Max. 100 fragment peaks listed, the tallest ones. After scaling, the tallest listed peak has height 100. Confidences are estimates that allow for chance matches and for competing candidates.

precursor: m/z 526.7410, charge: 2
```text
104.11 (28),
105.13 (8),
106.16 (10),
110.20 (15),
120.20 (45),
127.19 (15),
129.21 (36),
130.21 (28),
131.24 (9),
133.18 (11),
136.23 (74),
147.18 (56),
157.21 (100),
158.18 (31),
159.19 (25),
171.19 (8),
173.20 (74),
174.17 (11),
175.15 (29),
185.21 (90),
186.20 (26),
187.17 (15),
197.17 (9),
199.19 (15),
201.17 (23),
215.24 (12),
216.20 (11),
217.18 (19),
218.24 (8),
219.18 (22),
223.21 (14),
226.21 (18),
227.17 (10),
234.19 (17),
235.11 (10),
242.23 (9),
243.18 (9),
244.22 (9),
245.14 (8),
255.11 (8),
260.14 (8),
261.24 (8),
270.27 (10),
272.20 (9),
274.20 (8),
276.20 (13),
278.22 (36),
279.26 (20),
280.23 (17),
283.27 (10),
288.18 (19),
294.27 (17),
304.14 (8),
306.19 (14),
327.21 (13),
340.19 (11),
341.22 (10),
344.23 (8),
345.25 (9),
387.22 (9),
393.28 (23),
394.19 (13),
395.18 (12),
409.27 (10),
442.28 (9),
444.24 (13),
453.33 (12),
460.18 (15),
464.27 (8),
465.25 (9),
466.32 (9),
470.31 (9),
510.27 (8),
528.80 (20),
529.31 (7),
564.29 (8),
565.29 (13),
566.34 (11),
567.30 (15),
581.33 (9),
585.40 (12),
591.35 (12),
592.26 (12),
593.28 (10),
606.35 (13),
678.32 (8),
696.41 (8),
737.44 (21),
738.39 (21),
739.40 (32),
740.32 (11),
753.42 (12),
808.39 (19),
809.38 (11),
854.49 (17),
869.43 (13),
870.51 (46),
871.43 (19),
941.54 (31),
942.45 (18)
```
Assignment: IAMGDTADMK
Confidence: confident, 99%
Mods: none; Calculated mass: 1051.4678 Da; Precursor error: -0.4 ppm; Bonds covered: 7 of 9; Organism: Apis mellifera; Precursor neutral mass: 1051.467 Da; Peptide ends: one end was not made by the enzyme
Peak assignments: 104.11 (Imm-M), 129.21 (y1-18), 147.18 (y1), 157.21 (a2), 185.21 (b2), 274.20 (y5-18^2+), 278.22 (y2), 288.18 (a3), 345.25 (a4), 393.28 (y3), 464.27 (y4), 470.31 (b5-18 or y9^2+), 565.29 (y5), 737.44 (y7)

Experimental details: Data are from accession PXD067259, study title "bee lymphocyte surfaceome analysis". Sample origin: Apis mellifera. Experimental condition: material: hemocytes; extract: cell-surface tryptic shaving peptides. The digest was prepared with trypsin. Fragmentation was carried out by HCD, with Orbitrap Exploris 240 as the instrument. Fragment tolerance: 0.5 m/z.